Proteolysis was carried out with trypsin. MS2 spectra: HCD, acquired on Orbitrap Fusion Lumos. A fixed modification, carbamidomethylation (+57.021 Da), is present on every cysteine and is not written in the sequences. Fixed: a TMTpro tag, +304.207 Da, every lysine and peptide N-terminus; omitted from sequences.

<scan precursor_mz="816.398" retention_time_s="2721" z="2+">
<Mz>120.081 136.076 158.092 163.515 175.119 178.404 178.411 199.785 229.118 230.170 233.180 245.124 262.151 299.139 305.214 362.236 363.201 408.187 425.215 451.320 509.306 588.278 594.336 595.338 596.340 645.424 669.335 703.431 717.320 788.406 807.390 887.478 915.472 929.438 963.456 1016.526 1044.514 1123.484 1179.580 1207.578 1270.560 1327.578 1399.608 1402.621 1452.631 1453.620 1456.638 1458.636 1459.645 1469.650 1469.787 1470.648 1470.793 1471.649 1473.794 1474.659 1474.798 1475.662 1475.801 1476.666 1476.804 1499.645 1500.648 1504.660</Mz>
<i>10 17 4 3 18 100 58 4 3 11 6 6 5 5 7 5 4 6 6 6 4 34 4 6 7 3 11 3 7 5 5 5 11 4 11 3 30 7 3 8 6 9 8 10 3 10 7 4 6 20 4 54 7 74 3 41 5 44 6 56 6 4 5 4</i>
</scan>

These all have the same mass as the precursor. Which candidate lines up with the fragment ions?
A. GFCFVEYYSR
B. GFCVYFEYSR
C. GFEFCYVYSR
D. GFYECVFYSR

(A)
Per candidate, the matched b and y ions number 14 for A, 10 for B, 8 for C and 8 for D.

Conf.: 0.99
Annotated peaks: 175.119 is y1, 262.151 is y2, 425.215 is y3, 588.278 is y4, 717.320 is y5, 963.456 is y7, 1123.484 is y8, 1270.560 is y9, 362.236 is b1, 509.306 is b2, 669.335 is b3, 915.472 is b5, 1044.514 is b6, 1207.578 is b7, 158.092 is y1-NH3, 245.124 is y2-NH3, 408.187 is y3-NH3, 887.478 is a5, 1016.526 is a6, 1179.580 is a7, 807.390 is p-H2O^2+, 120.081 is immonium F, 136.076 is immonium Y, 305.214 is whole tag